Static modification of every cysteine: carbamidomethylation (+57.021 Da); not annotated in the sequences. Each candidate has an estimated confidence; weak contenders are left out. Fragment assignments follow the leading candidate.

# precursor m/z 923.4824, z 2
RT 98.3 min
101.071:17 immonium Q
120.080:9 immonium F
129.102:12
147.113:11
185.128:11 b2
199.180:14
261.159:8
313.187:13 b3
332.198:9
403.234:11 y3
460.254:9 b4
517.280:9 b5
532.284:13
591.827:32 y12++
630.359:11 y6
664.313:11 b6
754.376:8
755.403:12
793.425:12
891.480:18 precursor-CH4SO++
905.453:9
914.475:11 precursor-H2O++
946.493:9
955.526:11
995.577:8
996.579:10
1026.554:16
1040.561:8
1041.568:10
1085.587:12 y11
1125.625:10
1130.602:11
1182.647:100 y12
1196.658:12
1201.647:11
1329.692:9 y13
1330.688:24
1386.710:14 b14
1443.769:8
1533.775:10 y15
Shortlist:
1. ALQFGM(+15.99)PPTSGIGIGIDR [99%]
Elemental formula: C81H132N22O25S
Mass error: +2.6 ppm
Intensity explained: 54%
Backbone bonds with an ion: 9 of 17
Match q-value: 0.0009
Neutral mass: 1844.950 Da

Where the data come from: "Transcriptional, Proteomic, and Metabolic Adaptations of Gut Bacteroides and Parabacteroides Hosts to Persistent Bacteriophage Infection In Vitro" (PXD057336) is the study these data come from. Enzymatic digestion was performed using trypsin. Instrument: Orbitrap Exploris 480, HCD.